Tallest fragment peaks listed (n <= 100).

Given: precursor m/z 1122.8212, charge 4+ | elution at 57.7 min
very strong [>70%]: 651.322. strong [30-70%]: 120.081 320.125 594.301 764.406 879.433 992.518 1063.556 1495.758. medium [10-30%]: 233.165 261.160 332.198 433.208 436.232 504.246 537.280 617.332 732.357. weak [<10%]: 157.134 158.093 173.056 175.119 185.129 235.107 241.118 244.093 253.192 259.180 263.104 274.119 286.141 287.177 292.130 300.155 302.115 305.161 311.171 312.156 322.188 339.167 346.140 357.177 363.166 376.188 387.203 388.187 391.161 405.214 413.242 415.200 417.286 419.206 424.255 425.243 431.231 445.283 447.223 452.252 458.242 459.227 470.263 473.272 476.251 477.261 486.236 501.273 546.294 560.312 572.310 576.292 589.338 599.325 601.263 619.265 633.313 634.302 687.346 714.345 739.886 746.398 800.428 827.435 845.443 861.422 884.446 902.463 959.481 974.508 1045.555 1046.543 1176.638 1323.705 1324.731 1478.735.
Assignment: RKQTHNNAVVKM[+15.9949]LPSFVRRTPDGTENGDFLALDLGGTNFR
Certainty: fairly confident
Other candidates: none found
Modified residues: oxidation on M12
Precursor error: -7.2 ppm
Backbone bonds with an ion: 13 of 39
Organism: Homo sapiens
Observed mass: 4487.256 Da
Stretches of unproven order: R1-N26, G27-D28
Fragment assignments:
y1: 175.12
y2: 322.19
y3: 436.23
y4: 537.28
y5: 594.30
y6: 651.32
y7: 764.41
y8: 879.43
y9: 992.52
y10: 1063.56
y11: 1176.64
y12: 1323.71
y14: 1495.76
y1-NH3: 158.09
y2-NH3: 305.16
y3-NH3: 419.21
y5-H2O: 576.29
y6-H2O: 633.31
y6-NH3: 634.30
y7-H2O: 746.40
y8-H2O: 861.42
y9-H2O: 974.51
y14-NH3: 1478.74
b7-H2O++: 431.23
internal LA-CO: 157.13
internal DG: 173.06
internal LA: 185.13
internal FL-CO: 233.17
internal SF: 235.11
internal EN: 244.09
internal FL: 261.16
internal DF: 263.10
internal DLG: 286.14
internal ALD: 300.16
internal GDF: 320.13
internal FLA: 332.20
internal TNF: 363.17
internal DFL: 376.19
internal LALD: 413.24
internal GDFL: 433.21
internal FLAL: 445.28
internal DFLA: 447.22
imm F: 120.08

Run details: The sample was prepared from Homo sapiens. Fragmentation = HCD.